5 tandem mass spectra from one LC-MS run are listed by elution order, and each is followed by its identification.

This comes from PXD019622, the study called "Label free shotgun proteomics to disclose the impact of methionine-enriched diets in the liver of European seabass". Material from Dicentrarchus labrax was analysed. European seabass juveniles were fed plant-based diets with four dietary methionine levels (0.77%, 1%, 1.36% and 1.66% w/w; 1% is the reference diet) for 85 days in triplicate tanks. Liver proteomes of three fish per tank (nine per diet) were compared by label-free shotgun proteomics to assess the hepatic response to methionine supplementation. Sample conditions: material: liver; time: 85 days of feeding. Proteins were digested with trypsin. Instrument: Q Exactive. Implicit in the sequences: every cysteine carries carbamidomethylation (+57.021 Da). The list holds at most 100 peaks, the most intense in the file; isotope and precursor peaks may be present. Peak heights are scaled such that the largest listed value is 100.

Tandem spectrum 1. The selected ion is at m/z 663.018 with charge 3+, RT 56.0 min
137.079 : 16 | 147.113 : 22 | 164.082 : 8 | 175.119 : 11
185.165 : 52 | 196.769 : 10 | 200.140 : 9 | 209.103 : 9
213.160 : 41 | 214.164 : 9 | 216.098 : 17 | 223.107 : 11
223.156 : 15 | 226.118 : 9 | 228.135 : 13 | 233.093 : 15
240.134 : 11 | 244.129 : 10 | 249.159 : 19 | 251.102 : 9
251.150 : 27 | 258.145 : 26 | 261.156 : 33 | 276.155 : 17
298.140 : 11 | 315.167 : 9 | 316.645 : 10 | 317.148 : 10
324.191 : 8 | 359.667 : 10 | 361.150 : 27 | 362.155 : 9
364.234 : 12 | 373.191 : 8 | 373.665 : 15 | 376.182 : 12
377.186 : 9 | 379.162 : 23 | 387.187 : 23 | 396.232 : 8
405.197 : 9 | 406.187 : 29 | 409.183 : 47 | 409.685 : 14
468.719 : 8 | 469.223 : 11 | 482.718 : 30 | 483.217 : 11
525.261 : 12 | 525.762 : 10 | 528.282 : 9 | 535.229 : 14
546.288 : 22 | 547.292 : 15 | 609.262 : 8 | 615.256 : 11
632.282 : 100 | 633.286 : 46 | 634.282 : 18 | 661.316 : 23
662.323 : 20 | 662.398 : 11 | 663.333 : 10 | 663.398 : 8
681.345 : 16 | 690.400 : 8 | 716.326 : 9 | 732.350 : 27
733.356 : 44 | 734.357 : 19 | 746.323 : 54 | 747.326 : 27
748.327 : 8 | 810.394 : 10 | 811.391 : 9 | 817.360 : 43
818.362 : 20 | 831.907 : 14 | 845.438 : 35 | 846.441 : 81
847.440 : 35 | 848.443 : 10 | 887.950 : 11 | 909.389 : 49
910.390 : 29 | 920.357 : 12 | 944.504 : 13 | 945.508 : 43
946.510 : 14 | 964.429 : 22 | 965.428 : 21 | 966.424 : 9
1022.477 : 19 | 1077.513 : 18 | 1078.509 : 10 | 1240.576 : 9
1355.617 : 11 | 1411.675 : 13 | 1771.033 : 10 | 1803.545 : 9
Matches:
1. IVLHLKEDQTEYIEEK (99%)
Molecular formula: C89H143N21O30; Theoretical neutral mass: 1986.0310 Da; Bonds covered: 7 of 15
Annotated peaks: 185.165 -> a2, 213.160 -> b2, 258.145 -> y2-H2O, 387.187 -> y3-H2O, 147.113 -> y1, 1022.477 -> y8-NH3, 276.155 -> y2, 681.345 -> y5, 1411.675 -> y11, 887.950 -> y14++, 810.394 -> y6, 405.197 -> y3, 214.164 -> b2 isotope, 811.391 -> y6 isotope

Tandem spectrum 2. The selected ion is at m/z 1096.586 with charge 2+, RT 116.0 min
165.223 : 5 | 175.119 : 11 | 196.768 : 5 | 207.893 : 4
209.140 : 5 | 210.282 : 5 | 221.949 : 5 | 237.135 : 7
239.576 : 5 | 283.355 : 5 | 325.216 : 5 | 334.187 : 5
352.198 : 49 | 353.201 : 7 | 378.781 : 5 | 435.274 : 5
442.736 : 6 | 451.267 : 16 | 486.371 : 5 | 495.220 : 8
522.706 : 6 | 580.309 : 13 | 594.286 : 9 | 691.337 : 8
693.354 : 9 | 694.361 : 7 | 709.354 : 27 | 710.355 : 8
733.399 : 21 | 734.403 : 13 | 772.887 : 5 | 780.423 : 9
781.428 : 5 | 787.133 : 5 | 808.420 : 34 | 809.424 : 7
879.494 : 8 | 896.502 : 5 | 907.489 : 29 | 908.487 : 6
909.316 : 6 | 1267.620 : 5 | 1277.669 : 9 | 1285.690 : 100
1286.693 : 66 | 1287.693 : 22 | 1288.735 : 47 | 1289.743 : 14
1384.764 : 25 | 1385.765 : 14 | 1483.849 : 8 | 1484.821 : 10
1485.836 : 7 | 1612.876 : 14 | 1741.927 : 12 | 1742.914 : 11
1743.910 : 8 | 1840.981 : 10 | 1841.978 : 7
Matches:
1. TLHVEEVVPNVIEPSFGIGR (90%)
Molecular formula: C99H158N26O30; Theoretical neutral mass: 2191.1637 Da; Bonds covered: 8 of 19
Annotated peaks: 1285.690 -> y12, 1286.693 -> y12 isotope, 352.198 -> b3, 808.420 -> b7, 907.489 -> b8, 709.354 -> b6, 1384.764 -> y13, 1287.693 -> y12 2nd isotope, 733.399 -> y7, 451.267 -> b4, 1385.765 -> y13 isotope, 1612.876 -> y15, 580.309 -> b5, 734.403 -> y7 isotope, 1741.927 -> y16, 175.119 -> y1, 1840.981 -> y17, 780.423 -> a7, 495.220 -> internal-HVEE, 710.355 -> b6 isotope, 879.494 -> a8, 691.337 -> b6-H2O, 237.135 -> internal-HV, 353.201 -> b3 isotope, 1841.978 -> y17 isotope, 809.424 -> b7 isotope, 908.487 -> b8 isotope, 334.187 -> b3-H2O, 209.140 -> internal-HV-CO, 781.428 -> a7 isotope

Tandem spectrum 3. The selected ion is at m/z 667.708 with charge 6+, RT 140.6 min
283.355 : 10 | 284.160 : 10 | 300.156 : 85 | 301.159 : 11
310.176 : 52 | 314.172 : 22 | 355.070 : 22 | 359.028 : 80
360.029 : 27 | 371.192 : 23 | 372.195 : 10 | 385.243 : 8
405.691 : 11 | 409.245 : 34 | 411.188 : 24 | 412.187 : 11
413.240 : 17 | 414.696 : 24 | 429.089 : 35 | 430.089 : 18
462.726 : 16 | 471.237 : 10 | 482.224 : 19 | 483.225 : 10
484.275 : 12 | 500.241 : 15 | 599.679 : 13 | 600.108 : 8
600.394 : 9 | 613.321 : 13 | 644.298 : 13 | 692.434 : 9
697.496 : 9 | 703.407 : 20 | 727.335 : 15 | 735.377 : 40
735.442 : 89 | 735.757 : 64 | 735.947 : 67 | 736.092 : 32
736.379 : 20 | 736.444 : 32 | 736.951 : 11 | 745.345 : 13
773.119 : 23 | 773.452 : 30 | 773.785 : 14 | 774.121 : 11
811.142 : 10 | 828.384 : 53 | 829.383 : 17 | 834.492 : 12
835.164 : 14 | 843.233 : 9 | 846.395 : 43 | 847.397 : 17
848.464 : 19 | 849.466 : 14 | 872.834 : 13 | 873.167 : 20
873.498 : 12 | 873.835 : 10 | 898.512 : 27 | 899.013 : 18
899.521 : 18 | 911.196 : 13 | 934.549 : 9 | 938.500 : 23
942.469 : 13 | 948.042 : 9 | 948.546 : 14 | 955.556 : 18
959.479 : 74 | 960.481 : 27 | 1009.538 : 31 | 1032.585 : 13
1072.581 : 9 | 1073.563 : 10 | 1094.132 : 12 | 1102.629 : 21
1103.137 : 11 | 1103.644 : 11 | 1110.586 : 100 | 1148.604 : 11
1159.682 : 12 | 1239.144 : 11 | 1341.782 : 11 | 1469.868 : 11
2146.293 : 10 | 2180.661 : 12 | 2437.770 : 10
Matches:
1. KEGNASGTTLLEALDAILPPARPTDKPLRLPLQDVYK (90%)
Molecular formula: C179H298N48O55; Theoretical neutral mass: 4000.1997 Da; Bonds covered: 13 of 36
Annotated peaks: 735.442 -> y12++, 300.156 -> internal-ALD, 959.479 -> b10, 735.947 -> y12++ isotope, 828.384 -> b9-H2O, 310.176 -> y2, 846.395 -> b9, 409.245 -> y3, 736.444 -> y12++ 2nd isotope, 773.452 -> y20+++ isotope, 960.481 -> b10 isotope, 414.696 -> b9-H2O++, 371.192 -> internal-ALDA, 773.119 -> y20+++, 314.172 -> internal-LEA, 1102.629 -> y19++, 873.167 -> y23+++ isotope, 829.383 -> b9-H2O isotope, 413.240 -> internal-LDAI, 847.397 -> b9 isotope, 727.335 -> b8-H2O, 500.241 -> b5, 773.785 -> y20+++ 2nd isotope, 872.834 -> y23+++, 745.345 -> b8, 644.298 -> b7, 834.492 -> y22+++, 873.498 -> y23+++ 2nd isotope, 1103.137 -> y19++ isotope, 301.159 -> internal-ALD isotope, 1103.644 -> y19++ 2nd isotope, 736.951 -> y12++ 3rd isotope, 774.121 -> y20+++ 3rd isotope, 1341.782 -> y11, 1469.868 -> y12, 471.237 -> b10-H2O++, 873.835 -> y23+++ 3rd isotope, 372.195 -> internal-ALDA isotope

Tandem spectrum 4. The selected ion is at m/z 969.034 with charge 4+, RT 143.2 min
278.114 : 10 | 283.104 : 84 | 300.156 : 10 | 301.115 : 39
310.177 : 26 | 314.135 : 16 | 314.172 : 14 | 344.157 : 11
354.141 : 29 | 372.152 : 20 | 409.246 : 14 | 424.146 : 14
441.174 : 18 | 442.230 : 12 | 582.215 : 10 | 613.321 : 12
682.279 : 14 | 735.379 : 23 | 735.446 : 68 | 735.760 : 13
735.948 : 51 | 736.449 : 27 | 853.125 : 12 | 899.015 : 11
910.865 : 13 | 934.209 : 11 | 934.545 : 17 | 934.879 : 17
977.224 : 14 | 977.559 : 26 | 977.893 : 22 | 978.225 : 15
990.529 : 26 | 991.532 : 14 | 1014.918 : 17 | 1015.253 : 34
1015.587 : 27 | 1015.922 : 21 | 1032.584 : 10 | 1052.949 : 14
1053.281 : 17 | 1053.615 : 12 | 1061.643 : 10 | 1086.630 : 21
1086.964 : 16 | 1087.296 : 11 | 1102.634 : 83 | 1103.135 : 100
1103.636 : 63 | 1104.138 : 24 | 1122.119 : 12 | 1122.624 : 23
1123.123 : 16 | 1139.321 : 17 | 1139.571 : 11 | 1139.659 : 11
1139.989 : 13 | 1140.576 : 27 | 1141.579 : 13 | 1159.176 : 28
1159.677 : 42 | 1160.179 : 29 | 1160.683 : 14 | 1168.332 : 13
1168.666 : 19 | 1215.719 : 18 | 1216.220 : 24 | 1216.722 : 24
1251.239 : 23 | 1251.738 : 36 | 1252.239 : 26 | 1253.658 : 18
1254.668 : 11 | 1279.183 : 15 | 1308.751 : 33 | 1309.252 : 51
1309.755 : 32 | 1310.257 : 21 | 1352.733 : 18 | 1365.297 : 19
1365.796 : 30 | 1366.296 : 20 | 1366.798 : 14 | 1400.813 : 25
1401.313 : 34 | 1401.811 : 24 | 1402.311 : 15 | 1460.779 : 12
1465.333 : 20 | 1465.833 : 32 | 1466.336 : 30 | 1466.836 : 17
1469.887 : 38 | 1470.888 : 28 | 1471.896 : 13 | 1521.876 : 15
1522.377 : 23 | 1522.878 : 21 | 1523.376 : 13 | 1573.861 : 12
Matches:
1. EGNASGTTLLEALDAILPPARPTDKPLRLPLQDVYK (90%)
Molecular formula: C173H286N46O54; Theoretical neutral mass: 3872.1048 Da; Bonds covered: 14 of 35
Annotated peaks: 1103.135 -> y19++ isotope, 283.104 -> b3-H2O, 1102.634 -> y19++, 735.446 -> y12++, 1103.636 -> y19++ 2nd isotope, 735.948 -> y12++ isotope, 1309.252 -> y23++ isotope, 1159.677 -> y20++ isotope, 301.115 -> b3, 1469.887 -> y12, 1251.738 -> y22++ isotope, 1015.253 -> y27+++ isotope, 1401.313 -> y25++ isotope, 1308.751 -> y23++, 1309.755 -> y23++ 2nd isotope, 1465.833 -> y26++ isotope, 1466.336 -> y26++ 2nd isotope, 1365.796 -> y24++ isotope, 1160.179 -> y20++ 2nd isotope, 354.141 -> b4-H2O, 1470.888 -> y12 isotope, 1159.176 -> y20++, 1015.587 -> y27+++ 2nd isotope, 736.449 -> y12++ 2nd isotope, 977.559 -> y26+++ isotope, 1252.239 -> y22++ 2nd isotope, 310.177 -> y2, 1400.813 -> y25++, 1401.811 -> y25++ 2nd isotope, 1104.138 -> y19++ 3rd isotope, 1216.220 -> y21++ isotope, 1216.722 -> y21++ 2nd isotope, 1251.239 -> y22++, 1522.377 -> y27++ isotope, 977.893 -> y26+++ 2nd isotope, 1522.878 -> y27++ 2nd isotope, 1015.922 -> y27+++ 3rd isotope, 1310.257 -> y23++ 3rd isotope, 1465.333 -> y26++, 372.152 -> b4, 1366.296 -> y24++ 2nd isotope, 1365.297 -> y24++, 1215.719 -> y21++, 441.174 -> b5-H2O, 934.545 -> y25+++ isotope, 1014.918 -> y27+++, 934.879 -> y25+++ 2nd isotope, 1466.836 -> y26++ 3rd isotope, 314.135 -> internal-PTD, 1402.311 -> y25++ 3rd isotope, 1521.876 -> y27++, 978.225 -> y26+++ 3rd isotope, 314.172 -> internal-LEA, 1160.683 -> y20++ 3rd isotope, 1366.798 -> y24++ 3rd isotope, 409.246 -> y3, 977.224 -> y26+++, 1523.376 -> y27++ 3rd isotope, 1471.896 -> y12 2nd isotope, 442.230 -> internal-PTDK, 934.209 -> y25+++, 344.157 -> a4, 300.156 -> internal-ALD

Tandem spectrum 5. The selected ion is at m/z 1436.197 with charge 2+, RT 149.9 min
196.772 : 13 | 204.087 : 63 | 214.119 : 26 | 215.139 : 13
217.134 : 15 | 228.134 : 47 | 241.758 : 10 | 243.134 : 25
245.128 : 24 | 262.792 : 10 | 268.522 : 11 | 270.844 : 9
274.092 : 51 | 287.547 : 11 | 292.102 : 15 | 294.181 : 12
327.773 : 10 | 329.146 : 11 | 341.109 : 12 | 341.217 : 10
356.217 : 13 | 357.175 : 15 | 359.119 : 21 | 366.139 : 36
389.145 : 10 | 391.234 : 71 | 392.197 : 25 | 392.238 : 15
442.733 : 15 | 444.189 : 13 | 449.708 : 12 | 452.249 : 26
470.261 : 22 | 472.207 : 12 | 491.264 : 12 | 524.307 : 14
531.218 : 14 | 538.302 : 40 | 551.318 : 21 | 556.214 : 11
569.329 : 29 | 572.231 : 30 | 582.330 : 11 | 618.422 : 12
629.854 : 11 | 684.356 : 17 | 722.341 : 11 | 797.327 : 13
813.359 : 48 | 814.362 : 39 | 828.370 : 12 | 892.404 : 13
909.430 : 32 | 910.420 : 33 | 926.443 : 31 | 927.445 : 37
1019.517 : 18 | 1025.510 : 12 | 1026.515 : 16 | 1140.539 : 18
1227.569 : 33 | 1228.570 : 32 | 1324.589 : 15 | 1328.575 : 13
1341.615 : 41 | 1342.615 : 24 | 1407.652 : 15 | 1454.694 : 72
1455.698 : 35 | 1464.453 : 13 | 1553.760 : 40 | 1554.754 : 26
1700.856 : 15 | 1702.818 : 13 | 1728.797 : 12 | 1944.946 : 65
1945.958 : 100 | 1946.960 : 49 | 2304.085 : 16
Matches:
1. ELLNVDNEPFFVLNSDVICDFPFK (99%)
Molecular formula: C133H195N29O40S; Theoretical neutral mass: 2870.3837 Da; Bonds covered: 17 of 23; From protein: mannose-1-phosphate guanylyltransferase (gmppb, A0A8C4GGE3); Residues: 97-120
Annotated peaks: 1945.958 -> b17, 1454.694 -> y12, 391.234 -> y3, 1944.946 -> y16, 1946.960 -> b17 isotope, 813.359 -> y6, 228.134 -> internal-LN, 1341.615 -> y11, 1553.760 -> y13, 538.302 -> y4, 814.362 -> y6 isotope, 927.445 -> b8, 1455.698 -> y12 isotope, 910.420 -> b8-NH3, 1227.569 -> y10, 909.430 -> b8-H2O, 1228.570 -> y10 isotope, 926.443 -> y7, 569.329 -> b5, 1554.754 -> y13 isotope, 452.249 -> b4-H2O, 214.119 -> internal-NV, 243.134 -> b2, 392.197 -> internal-PFF, 245.128 -> internal-PF, 1342.615 -> y11 isotope, 470.261 -> b4, 359.119 -> internal-DNE, 551.318 -> b5-H2O, 1140.539 -> y9, 684.356 -> b6, 392.238 -> y3 isotope, 217.134 -> internal-PF-CO, 1324.589 -> y11-NH3, 356.217 -> b3, 215.139 -> a2, 341.109 -> internal-DNE-H2O, 1025.510 -> y8, 294.181 -> y2, 491.264 -> internal-PFFV, 329.146 -> internal-NVD, 341.217 -> internal-LLN, 389.145 -> internal-ICD